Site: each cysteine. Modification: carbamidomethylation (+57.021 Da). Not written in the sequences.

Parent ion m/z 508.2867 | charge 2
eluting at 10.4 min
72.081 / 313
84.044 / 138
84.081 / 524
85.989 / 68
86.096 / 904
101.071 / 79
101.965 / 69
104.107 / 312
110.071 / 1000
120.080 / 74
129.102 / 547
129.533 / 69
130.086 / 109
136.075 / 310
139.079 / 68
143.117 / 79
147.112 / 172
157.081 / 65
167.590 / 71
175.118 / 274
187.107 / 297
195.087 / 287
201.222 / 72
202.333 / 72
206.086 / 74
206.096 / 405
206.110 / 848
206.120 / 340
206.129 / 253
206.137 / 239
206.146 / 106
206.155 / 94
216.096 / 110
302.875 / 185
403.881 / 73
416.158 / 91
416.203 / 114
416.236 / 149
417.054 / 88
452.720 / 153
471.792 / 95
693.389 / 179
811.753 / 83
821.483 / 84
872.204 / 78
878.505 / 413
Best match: HGKYELLR - 95%
PTMs: none; Molecular formula: C46H74N14O12; Calculated mass: 1014.5611 Da; Matched intensity: 40%; Bond coverage: 4 of 7; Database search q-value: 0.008; Protein match: Small ribosomal subunit protein mS22 (Mrps22, Q9CXW2); Residues: 255-262; Taxon: Mus musculus; Residues whose order the peaks leave open: Y4-L7
Peak labels: 175.118 y1; 693.389 y5; 821.483 y6; 878.505 y7; 195.087 b2; 84.044 immonium E-H2O; 84.081 immonium K-NH3; 86.096 immonium L/I; 110.071 immonium H; 136.075 immonium Y

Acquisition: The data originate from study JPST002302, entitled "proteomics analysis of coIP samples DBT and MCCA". The sample material stems from Mus musculus. Conditions of this sample: genotype: wild type; treatment: anti-DBT antibody pull-down. Proteins were digested with trypsin. How were the spectra acquired? On Q Exactive, using HCD.